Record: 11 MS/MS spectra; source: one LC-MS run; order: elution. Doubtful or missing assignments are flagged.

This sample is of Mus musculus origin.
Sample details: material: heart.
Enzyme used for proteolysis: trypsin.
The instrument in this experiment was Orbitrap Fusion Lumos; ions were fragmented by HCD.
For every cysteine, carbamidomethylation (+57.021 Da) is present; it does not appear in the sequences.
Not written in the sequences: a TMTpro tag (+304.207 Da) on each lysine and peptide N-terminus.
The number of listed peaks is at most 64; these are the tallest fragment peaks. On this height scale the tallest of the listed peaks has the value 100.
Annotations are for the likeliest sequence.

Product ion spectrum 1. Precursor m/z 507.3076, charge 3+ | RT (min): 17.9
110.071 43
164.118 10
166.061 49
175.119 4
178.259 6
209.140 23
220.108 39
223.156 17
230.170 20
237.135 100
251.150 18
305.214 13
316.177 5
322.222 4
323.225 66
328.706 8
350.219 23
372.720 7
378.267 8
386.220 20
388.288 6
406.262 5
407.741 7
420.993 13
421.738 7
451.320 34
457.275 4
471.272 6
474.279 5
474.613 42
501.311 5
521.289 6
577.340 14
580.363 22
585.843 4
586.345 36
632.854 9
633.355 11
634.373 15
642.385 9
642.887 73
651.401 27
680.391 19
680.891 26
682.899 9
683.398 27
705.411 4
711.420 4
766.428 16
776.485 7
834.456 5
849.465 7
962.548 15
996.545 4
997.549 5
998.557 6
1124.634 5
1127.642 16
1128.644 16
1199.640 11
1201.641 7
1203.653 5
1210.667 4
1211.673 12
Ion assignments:
451.320	y1
776.485	y4
372.720	b4 2+
501.311	parent-H2O 3+
305.214	tag ion
Shortlist: {"GRPEPEVK": "80%"}
Measured neutral mass: 1518.901 Da

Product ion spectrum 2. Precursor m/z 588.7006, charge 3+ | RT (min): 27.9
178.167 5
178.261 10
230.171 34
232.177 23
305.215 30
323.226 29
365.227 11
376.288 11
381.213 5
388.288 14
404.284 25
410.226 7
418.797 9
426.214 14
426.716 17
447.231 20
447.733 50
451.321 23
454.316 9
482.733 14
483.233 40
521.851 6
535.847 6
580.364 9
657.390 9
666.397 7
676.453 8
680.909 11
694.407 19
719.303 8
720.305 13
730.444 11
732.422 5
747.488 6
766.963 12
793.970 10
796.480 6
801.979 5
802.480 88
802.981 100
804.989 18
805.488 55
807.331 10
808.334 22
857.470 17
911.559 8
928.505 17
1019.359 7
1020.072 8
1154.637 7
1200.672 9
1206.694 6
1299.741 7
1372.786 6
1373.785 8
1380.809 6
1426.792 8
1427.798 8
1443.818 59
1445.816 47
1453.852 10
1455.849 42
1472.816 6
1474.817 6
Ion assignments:
451.321	y1
580.364	y2
694.407	y3
857.470	y4
928.505	y5
680.909	y6 2+
404.284	b1
418.797	b2 2+
454.316	b3 2+
535.847	b4 2+
657.390	b6 2+
376.288	a1
305.215	tag ion
Shortlist: {"VKAYNEK": "90%"}
Protein's organism: Mus musculus | Measured neutral mass: 1763.080 Da

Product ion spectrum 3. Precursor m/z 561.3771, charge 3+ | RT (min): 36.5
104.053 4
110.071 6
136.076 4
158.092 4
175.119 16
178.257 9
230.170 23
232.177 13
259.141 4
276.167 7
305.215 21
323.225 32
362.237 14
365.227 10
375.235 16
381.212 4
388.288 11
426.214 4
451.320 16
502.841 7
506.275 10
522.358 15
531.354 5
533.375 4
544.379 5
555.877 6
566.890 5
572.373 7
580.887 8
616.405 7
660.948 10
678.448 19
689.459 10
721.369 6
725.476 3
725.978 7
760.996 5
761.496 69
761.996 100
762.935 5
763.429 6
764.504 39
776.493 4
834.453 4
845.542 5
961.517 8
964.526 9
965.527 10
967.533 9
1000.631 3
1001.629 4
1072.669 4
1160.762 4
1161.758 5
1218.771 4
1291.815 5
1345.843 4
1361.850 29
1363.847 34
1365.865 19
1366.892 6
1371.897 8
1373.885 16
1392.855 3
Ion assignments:
451.320	y1
522.358	y2
678.448	y4
555.877	y5 2+
660.948	y7 2+
362.237	b1
572.373	b3
502.841	b4 2+
531.354	b5 2+
1160.762	b6
580.887	b6 2+
616.405	b7 2+
544.379	a3
305.215	tag ion
1161.758	b6 13C
Shortlist: {"GPIKGVAK": "99%"}
Protein's organism: Mus musculus | Measured neutral mass: 1681.109 Da

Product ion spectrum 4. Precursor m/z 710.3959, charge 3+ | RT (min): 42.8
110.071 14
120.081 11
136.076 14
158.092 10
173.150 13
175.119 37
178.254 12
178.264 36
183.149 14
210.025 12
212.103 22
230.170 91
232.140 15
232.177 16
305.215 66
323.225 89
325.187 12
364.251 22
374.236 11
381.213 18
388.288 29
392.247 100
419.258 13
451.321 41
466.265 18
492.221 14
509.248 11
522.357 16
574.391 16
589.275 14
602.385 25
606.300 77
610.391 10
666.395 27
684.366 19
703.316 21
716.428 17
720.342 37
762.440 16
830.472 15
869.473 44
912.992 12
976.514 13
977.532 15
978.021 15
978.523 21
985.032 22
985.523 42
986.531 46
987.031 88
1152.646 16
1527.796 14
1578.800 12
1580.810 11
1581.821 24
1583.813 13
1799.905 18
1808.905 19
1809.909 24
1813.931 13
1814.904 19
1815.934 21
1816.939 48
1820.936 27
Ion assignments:
175.119	y1
232.140	y2
509.248	y4
606.300	y5
720.342	y6
1152.646	y7
1527.796	y10
869.473	y12 2+
392.247	b1
602.385	b3
716.428	b4
830.472	b5
977.532	b6
762.440	b8 2+
158.092	y1-NH3
492.221	y4-NH3
589.275	y5-NH3
703.316	y6-NH3
364.251	a1
574.391	a3
325.187	internal PIN
120.081	F immonium
136.076	Y immonium
305.215	tag ion
Shortlist: {"SPINNFKNPNYGR": "99%"}
Protein's organism: Mus musculus | Measured neutral mass: 2128.166 Da

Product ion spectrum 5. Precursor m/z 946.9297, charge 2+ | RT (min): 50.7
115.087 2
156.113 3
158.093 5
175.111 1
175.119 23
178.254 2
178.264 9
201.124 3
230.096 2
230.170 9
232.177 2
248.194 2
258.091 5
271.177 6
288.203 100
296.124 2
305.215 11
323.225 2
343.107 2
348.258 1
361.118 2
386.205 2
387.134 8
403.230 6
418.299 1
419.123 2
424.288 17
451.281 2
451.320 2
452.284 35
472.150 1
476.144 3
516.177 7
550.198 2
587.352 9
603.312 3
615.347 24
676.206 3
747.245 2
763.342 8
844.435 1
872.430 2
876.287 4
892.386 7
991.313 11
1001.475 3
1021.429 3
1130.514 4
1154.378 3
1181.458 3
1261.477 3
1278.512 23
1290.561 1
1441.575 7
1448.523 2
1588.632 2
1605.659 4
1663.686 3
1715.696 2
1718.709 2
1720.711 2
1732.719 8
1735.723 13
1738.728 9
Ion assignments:
175.119	y1
288.203	y2
403.230	y3
603.312	y5
763.342	y6
892.386	y7
1021.429	y8
1181.458	y9
1278.512	y10
1441.575	y11
452.284	b1
615.347	b2
872.430	b4
1001.475	b5
1130.514	b6
1605.659	b10
158.093	y1-NH3
271.177	y2-NH3
386.205	y3-NH3
1261.477	y10-NH3
424.288	a1
587.352	a2
844.435	a4
230.096	internal PC-CO
258.091	internal PC
343.107	internal ECA-H2O
361.118	internal ECA
387.134	internal PCE
419.123	internal CEE
476.144	internal CAED
516.177	internal PCEE
550.198	internal YPCE
676.206	internal PCEEC
747.245	internal PCEECA
305.215	tag ion
Shortlist: {"FYPCEECAEDIR": "99%"}
Protein's organism: Mus musculus | Measured neutral mass: 1891.845 Da

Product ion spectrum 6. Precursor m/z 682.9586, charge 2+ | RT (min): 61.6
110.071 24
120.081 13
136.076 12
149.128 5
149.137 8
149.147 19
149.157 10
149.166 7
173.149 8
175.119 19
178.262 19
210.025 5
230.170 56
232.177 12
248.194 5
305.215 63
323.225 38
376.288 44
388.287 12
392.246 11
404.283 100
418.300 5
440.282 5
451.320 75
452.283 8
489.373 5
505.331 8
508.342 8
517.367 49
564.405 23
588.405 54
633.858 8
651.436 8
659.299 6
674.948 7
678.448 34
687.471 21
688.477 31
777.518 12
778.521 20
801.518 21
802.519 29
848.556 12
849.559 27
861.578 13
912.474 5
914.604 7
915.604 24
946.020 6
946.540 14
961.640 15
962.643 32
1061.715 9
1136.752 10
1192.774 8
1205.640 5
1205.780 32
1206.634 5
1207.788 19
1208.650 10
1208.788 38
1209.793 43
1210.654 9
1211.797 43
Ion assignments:
451.320	y1
564.405	y2
678.448	y3
777.518	y4
848.556	y5
961.640	y6
404.283	b1
517.367	b2
588.405	b3
687.471	b4
801.518	b5
914.604	b6
376.288	a1
489.373	a2
305.215	tag ion
Shortlist: {"VIAVNLK": "99%"}
Protein's organism: Mus musculus | Measured neutral mass: 1363.903 Da

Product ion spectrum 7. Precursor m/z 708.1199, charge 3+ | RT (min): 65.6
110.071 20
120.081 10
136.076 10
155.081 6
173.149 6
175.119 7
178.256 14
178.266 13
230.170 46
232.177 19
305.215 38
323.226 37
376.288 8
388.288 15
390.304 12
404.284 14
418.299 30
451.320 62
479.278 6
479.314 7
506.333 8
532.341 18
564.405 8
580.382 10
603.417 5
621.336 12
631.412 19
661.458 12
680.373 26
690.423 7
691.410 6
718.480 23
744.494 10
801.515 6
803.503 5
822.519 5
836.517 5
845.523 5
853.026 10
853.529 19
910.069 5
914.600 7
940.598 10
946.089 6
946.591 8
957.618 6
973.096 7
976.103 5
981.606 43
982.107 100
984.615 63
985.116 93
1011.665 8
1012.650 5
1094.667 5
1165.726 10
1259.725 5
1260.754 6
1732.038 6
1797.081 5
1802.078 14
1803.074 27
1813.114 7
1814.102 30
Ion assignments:
451.320	y1
564.405	y2
661.458	y3
718.480	y4
914.600	y6
506.333	y7 2+
1165.726	y9
853.026	y14 2+
418.299	b1
532.341	b2
631.412	b3
744.494	b4
801.515	b5
957.618	b6
479.314	b6 2+
836.517	b14 2+
940.598	b6-NH3
1094.667	b8-NH3
390.304	a1
603.417	a3
305.215	tag ion
853.529	y14 2+ 13C
Shortlist: {"LNVLGRPGPPVGPIK": "99%"}
Protein's organism: Mus musculus | Measured neutral mass: 2121.338 Da

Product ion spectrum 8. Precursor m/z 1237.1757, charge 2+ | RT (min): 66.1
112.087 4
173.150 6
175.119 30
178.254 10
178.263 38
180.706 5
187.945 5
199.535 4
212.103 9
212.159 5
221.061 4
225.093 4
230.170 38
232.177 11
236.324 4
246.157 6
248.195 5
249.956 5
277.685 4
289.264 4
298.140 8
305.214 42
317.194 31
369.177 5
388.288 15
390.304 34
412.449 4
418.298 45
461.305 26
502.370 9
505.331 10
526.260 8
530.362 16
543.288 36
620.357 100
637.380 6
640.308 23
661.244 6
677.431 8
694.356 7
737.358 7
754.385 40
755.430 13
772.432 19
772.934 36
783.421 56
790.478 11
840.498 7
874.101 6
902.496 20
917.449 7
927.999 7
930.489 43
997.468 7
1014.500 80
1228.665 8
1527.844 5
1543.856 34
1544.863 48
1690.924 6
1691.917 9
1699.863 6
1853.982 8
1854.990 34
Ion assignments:
175.119	y1
246.157	y2
317.194	y3
543.288	y5
754.385	y7
917.449	y8
1014.500	y9
1543.856	y11
772.432	y11 2+
1690.924	y12
1853.982	y13
418.298	b1
505.331	b2
620.357	b3
783.421	b4
930.489	b5
526.260	y5-NH3
640.308	y6-NH3
737.358	y7-NH3
997.468	y9-NH3
390.304	a1
755.430	a4
902.496	a5
1228.665	parent-NH3 2+
212.103	internal PN
298.140	internal PEA
369.177	internal PEAA
502.370	internal PK-CO
530.362	internal PK
677.431	internal FPK
790.478	internal PKPY
840.498	internal YFPK
112.087	R-NH3 immonium
305.214	tag ion
1544.863	y11 13C
1691.917	y12 13C
Shortlist: {"LSDYFPKPYPNPEAAR": "99%"}
Protein's organism: Mus musculus | Measured neutral mass: 2472.337 Da

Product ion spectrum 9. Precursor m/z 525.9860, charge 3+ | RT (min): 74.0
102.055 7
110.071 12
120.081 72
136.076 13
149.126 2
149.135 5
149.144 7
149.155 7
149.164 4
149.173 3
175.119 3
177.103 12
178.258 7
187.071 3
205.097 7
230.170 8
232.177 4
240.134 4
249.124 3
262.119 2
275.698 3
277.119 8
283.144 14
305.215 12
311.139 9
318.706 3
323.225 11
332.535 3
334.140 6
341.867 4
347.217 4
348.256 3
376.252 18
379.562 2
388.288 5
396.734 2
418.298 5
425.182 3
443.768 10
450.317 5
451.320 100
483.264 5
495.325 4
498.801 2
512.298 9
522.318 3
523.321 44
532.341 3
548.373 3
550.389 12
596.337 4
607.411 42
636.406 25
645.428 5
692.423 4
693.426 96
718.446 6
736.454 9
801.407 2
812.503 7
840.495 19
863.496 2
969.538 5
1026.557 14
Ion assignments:
451.320	y1
550.389	y2
275.698	y2 2+
607.411	y3
736.454	y4
376.252	b1
523.321	b2
636.406	b3
693.426	b4
840.495	b5
969.538	b6
1026.557	b7
718.446	y4-H2O
348.256	a1
495.325	a2
812.503	a5
177.103	internal GF-CO
187.071	internal EG
205.097	internal GF
249.124	internal FE-CO
277.119	internal FE
334.140	internal GFE
102.055	E immonium
120.081	F immonium
305.215	tag ion
Shortlist: {"AFIGFEGVK": "99%"}
Protein's organism: Mus musculus | Measured neutral mass: 1574.936 Da

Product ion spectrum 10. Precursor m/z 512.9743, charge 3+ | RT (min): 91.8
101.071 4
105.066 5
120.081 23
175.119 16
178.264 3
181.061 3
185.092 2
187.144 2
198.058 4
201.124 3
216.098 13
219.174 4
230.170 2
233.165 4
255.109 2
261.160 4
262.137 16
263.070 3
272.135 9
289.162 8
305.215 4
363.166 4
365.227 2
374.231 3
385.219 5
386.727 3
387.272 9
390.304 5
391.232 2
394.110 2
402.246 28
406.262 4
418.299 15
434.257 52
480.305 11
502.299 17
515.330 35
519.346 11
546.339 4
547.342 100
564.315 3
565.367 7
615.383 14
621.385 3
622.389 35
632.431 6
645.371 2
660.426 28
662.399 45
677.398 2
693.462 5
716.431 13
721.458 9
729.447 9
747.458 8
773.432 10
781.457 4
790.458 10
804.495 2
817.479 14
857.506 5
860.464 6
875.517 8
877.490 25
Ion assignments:
175.119	y1
289.162	y2
402.246	y3
515.330	y4
662.399	y5
790.458	y6
877.490	y7
434.257	b1
547.342	b2
660.426	b3
747.458	b4
875.517	b5
272.135	y2-NH3
385.219	y3-NH3
645.371	y5-NH3
773.432	y6-NH3
860.464	y7-NH3
729.447	b4-H2O
857.506	b5-H2O
406.262	a1
519.346	a2
632.431	a3
201.124	internal IS
216.098	internal SQ
233.165	internal FL-CO
261.160	internal FL
363.166	internal SQF
101.071	Q immonium
120.081	F immonium
305.215	tag ion
Shortlist: {"ELISQFLLNR": "99%"}
Protein's organism: Mus musculus | Measured neutral mass: 1535.901 Da
Further peaks fit a co-eluting peptide: IFGVTTLDIVR (3+), giving y3 387.272, y4 502.299, b2 565.367, y5 615.383, b3 622.389, y6 716.431, b4 721.458, y7 817.479

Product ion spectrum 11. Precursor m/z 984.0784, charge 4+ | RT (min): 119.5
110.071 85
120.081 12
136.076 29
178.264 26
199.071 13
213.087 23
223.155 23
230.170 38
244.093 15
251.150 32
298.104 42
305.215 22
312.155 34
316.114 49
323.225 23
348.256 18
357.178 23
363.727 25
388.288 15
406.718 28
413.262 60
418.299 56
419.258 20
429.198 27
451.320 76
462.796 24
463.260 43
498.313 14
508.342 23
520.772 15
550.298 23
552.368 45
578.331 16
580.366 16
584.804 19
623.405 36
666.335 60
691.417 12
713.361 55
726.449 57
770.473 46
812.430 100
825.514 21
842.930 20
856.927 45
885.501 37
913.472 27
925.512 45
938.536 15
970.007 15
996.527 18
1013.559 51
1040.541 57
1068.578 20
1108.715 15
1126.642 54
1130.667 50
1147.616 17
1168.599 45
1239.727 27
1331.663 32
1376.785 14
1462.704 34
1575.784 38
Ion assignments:
451.320	y1
508.342	y2
1130.667	y7
418.299	b1
726.449	b4
825.514	b5
1108.715	b8
110.071	H immonium
120.081	F immonium
305.215	tag ion
Shortlist: {"LPPNVVAIPDVVQAATGADILVFVVPHQFIGK": "60%"}
Measured neutral mass: 3932.284 Da